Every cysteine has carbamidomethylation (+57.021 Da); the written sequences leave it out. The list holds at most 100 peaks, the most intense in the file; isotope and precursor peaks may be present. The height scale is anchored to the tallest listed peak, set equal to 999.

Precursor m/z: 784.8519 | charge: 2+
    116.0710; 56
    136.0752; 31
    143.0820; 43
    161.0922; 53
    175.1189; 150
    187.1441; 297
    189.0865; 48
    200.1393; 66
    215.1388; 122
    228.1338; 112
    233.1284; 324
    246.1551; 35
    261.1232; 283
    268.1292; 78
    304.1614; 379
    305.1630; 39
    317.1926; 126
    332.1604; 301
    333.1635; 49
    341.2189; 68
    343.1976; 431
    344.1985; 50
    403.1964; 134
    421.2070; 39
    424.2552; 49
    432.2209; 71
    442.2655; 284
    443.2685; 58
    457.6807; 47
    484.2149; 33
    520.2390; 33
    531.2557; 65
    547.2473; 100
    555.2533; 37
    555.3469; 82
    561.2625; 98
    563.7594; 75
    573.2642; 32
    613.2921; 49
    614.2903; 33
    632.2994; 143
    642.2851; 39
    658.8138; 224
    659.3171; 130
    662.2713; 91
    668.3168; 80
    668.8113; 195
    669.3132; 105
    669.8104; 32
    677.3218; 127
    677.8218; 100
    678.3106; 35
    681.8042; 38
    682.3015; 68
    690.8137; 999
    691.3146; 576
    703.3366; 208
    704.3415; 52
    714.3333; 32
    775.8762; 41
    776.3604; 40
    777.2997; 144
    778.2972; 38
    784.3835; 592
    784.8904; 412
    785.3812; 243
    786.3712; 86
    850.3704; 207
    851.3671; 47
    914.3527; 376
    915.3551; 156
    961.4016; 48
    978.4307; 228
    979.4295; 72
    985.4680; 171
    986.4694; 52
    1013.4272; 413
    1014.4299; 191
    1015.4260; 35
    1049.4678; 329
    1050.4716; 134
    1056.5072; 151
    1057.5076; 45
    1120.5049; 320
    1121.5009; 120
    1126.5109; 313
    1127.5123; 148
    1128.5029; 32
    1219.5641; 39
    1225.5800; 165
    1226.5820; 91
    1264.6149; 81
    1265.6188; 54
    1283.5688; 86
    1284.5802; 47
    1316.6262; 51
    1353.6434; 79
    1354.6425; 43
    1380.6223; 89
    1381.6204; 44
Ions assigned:
175.12	y1 +R
246.16	y2 +A
317.19	y3 +A
432.22	y4 +D
561.26	y5 +E
632.30	y6 +A
703.34	y7 +A
850.37	y8 +M[Oxidation]
978.43	y9 +Q
1049.47	y10 +A
1120.50	y11 +A
1283.57	y12 +Y
642.29	y12 2+
1380.62	y13 +P
690.81	y13 2+
189.09	b2 +ST
520.24	b5 +PYA
786.37	y8-CH4SO
961.40	y9-NH3
985.47	y10-CH4SO
1056.51	y11-CH4SO
1219.56	y12-CH4SO
1316.63	y13-CH4SO
658.81	y13-CH4SO 2+
681.80	y13-H2O 2+
682.30	y13-NH3 2+
268.13	b3-H2O
573.26	b6-H2O
161.09	a2
332.16	internal PYA
403.20	internal PYAA
531.26	internal PYAAQ
136.08	imm Y
333.16	internal PYA M+1
659.32	y13-CH4SO 2+ M+1
691.31	y13 2+ M+1
704.34	y7 M+1
851.37	y8 M+1
979.43	y9 M+1
986.47	y10-CH4SO M+1
1050.47	y10 M+1
1057.51	y11-CH4SO M+1
1121.50	y11 M+1
1284.58	y12 M+1
1381.62	y13 M+1
Best hit: STPYAAQM[Oxidation]AAEDAAR (99%)
Elemental formula: C64H101N19O25S; Theoretical neutral mass: 1567.6937 Da; Precursor error: -2.8 ppm; Intensity explained: 45%; Cleavages seen: 13 of 14; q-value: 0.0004; Order taken from the database: S1-T2

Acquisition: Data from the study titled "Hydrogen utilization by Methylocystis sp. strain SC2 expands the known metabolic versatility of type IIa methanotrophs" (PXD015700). The biological source of the sample is Methylocystis hydrogenophila. The digest was prepared with trypsin. Spectra were acquired on Q Exactive.